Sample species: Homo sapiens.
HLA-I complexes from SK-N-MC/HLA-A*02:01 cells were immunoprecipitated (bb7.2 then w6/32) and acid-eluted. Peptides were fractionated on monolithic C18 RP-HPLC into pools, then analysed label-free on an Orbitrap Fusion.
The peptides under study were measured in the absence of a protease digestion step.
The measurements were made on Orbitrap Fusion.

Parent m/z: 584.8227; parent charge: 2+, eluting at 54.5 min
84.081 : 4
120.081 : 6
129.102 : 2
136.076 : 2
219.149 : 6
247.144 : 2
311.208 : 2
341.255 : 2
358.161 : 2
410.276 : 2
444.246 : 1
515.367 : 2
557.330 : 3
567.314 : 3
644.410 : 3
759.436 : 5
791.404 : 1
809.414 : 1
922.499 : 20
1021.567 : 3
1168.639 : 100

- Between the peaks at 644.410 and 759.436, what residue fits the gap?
  The gap amounts to 115.026; the matching residue is aspartate (D) at residue mass 115.027.

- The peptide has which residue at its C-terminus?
  That is leucine or isoleucine (L/I).

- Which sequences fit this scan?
  FVYDEVRKL
Match confidence: very strong, 99%

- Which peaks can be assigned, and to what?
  {"immonium K-NH3": 84.08, "immonium F": 120.08, "immonium Y": 136.08, "a2": 219.15, "b2": 247.14, "y4": 515.37, "y5": 644.41, "y6": 759.44, "y7": 922.50, "y8": 1021.57, "precursor": 1168.64}